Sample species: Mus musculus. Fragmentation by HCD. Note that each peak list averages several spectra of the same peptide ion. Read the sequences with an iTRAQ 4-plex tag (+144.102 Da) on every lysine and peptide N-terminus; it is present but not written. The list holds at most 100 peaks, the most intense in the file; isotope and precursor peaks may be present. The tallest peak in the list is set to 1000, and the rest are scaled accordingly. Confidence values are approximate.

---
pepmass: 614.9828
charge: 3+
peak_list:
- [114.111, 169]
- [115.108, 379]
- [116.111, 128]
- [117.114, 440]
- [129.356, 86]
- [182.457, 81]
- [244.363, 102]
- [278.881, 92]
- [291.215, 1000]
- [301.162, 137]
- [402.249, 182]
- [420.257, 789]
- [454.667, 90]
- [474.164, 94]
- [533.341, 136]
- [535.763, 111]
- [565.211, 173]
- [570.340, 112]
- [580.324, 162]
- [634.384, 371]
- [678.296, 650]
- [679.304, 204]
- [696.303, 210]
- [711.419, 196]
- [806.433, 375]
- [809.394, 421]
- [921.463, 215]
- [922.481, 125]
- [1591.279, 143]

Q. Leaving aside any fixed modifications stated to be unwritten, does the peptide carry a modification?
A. Yes, this peptide has phosphorylation on S2.

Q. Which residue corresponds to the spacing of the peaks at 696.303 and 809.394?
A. The difference is 113.091, which corresponds to leucine or isoleucine (L/I), residue mass 113.084.

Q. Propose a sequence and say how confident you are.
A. SS(ph)PSLLIDGDTLEK
Match confidence: fairly high
Lower-ranked matches: S(ph)SPSLLIDGDTLEK - very low

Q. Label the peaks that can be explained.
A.
mz,ion
114.111,reporter ion
115.108,reporter ion
116.111,reporter ion
117.114,reporter ion
291.215,y1
301.162,b2-H3PO4
402.249,y2-H2O
420.257,y2
533.341,y3
565.211,b4-H2O
634.384,y4
678.296,b5-H2O
679.304,b5-H2O isotope
696.303,b5
711.419,b6-H3PO4
806.433,y6
809.394,b6
921.463,y7
922.481,b7

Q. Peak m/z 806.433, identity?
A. m/z 806.433 is assigned as y6, that is, the last 6 residues (GDTLEK), charge 1+.

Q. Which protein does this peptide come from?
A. FYVE, RhoGEF and PH domain-containing protein 5 (Fgd5, Q80UZ0), residues 387 to 400.